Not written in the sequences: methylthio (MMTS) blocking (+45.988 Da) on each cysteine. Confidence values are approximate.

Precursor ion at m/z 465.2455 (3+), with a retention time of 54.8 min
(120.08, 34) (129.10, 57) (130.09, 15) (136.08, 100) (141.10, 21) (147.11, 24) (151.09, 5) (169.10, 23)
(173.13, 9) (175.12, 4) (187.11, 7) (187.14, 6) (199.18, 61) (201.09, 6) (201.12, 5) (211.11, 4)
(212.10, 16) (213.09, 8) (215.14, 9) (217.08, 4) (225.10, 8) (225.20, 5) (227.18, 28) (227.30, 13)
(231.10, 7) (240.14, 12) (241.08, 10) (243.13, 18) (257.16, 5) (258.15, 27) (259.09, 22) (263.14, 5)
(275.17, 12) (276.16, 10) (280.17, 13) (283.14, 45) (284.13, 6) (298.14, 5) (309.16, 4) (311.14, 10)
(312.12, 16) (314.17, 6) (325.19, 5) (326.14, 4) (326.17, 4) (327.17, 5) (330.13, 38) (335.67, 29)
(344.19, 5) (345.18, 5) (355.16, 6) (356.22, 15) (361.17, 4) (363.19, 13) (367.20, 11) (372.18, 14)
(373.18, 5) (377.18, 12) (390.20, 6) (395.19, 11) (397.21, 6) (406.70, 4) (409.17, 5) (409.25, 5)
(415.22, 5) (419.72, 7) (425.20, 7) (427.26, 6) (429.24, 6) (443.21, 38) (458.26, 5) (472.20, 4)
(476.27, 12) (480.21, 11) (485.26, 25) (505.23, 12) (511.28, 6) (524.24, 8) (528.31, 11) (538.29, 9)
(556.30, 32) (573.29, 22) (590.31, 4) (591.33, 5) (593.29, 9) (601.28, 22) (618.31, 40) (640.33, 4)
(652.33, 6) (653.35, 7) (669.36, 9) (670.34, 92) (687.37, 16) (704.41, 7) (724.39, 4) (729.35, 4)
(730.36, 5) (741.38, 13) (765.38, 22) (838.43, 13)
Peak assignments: none
Best hit: unassigned
Precursor neutral mass: 1392.715 Da

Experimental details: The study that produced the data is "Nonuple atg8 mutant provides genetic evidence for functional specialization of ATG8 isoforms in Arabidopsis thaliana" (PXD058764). Sample organism: Arabidopsis thaliana. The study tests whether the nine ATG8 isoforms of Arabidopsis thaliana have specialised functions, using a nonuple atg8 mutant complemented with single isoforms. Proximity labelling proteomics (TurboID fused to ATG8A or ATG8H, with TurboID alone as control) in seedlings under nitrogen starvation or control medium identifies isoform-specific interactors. Sample details: strain: Col-0; material: seedlings, 7-day-old; extract: streptavidin pull-down of biotinylated proteins, on-bead trypsin digest. Digestion: trypsin. The instrument in this experiment was Orbitrap Exploris 480; ions were fragmented by HCD.